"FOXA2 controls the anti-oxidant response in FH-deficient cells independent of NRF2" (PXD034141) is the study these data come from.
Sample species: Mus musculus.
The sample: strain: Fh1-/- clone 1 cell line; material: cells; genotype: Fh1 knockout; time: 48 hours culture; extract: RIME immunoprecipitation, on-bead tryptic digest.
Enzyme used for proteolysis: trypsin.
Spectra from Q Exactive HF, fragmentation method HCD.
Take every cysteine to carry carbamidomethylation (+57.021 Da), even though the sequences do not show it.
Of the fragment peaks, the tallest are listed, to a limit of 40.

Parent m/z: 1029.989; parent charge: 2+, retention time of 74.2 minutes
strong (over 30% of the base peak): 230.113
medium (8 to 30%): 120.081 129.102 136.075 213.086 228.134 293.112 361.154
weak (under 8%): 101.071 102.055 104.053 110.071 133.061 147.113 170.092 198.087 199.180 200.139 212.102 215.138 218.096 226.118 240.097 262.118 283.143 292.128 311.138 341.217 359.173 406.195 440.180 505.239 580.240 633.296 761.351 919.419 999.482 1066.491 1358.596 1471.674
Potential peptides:
- FNKDQQSAFYEILNMPN (99%)
Formula: C92H135N23O29S; Calculated mass: 2057.9517 Da; Matched intensity: 83%; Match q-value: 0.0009; Protein: Immunoglobulin G-binding protein A (spa, P38507); Residues: 100-116; Protein's organism: Staphylococcus aureus; Termini: one end was not made by the enzyme; Stretches of unproven order: F1-N2, K3-D4, S7-A8, Y10-E11, L13-N14
Peak identities:
mz,ion
133.06,y1
230.11,y2
361.15,y3
262.12,b2
505.24,b4
633.30,b5
761.35,b6
919.42,b8
1066.49,b9
1358.60,b11
1471.67,b12
212.10,y2-H2O
213.09,y2-NH3
200.14,int LN-CO
228.13,int LN
283.14,int FY-CO
293.11,int YE
311.14,int FY
341.22,int ILN
359.17,int LNM
406.20,int YEI
440.18,int FYE
101.07,Q immonium
102.06,E immonium
104.05,M immonium
120.08,F immonium
136.08,Y immonium